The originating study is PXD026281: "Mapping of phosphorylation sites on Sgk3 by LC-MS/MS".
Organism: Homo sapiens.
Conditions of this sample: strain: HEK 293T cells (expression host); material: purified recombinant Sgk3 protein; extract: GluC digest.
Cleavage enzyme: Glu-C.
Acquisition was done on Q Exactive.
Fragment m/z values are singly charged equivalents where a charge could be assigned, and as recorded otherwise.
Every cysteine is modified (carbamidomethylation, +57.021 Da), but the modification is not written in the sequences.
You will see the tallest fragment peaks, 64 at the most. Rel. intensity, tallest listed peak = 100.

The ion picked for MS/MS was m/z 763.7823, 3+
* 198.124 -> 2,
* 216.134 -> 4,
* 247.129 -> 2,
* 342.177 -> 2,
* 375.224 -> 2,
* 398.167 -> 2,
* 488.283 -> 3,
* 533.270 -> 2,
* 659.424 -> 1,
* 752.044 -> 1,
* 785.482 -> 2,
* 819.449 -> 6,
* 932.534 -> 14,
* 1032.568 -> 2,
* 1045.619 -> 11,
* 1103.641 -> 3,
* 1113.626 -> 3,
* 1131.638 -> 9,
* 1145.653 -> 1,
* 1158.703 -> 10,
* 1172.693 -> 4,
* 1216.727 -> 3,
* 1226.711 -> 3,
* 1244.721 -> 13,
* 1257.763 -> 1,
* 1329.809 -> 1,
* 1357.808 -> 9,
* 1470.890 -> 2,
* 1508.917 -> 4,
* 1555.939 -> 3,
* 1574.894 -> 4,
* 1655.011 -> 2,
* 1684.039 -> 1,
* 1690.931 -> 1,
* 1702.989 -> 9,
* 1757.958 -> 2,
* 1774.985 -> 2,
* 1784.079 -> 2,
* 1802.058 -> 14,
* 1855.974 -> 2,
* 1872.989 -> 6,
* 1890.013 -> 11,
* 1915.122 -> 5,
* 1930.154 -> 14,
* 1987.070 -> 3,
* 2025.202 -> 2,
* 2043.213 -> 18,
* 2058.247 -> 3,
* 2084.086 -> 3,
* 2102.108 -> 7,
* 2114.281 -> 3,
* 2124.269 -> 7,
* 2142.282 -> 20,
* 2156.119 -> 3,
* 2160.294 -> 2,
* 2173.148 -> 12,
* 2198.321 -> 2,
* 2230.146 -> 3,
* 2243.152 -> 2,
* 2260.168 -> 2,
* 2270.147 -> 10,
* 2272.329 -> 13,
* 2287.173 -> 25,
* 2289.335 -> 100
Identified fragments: internal SK-H2O = 198.124; internal SK = 216.134; y2 = 247.129; b4-H2O = 342.177; y3 = 375.224; b5 = 488.283; y5 = 659.424; y6 = 819.449; y7 = 932.534; b10 = 1032.568; y8 = 1045.619; a11 = 1103.641; b11-H2O = 1113.626; b11 = 1131.638; y9 = 1158.703; a12 = 1216.727; b12-H2O = 1226.711; b12 = 1244.721; y10 = 1257.763; a13 = 1329.809; b13 = 1357.808; b14 = 1470.890; y13 = 1574.894; y14 = 1702.989; y15 = 1802.058; b17 = 1915.122; y16 = 1930.154; b18-H2O = 2025.202; b18 = 2043.213; y17 = 2058.247; a19 = 2114.281; b19-H2O = 2124.269; b19 = 2142.282; precursor = 2289.335
Putative IDs:
  GSSKKVKTDTVLILCRKKVE (prob. 0.99)
Elemental formula: C99H181N29O30S
Source protein: Calcyclin-binding protein (CACYBP, Q9HB71)
Residues the ladder does not order: G1-S3, T8-T10, R16-K17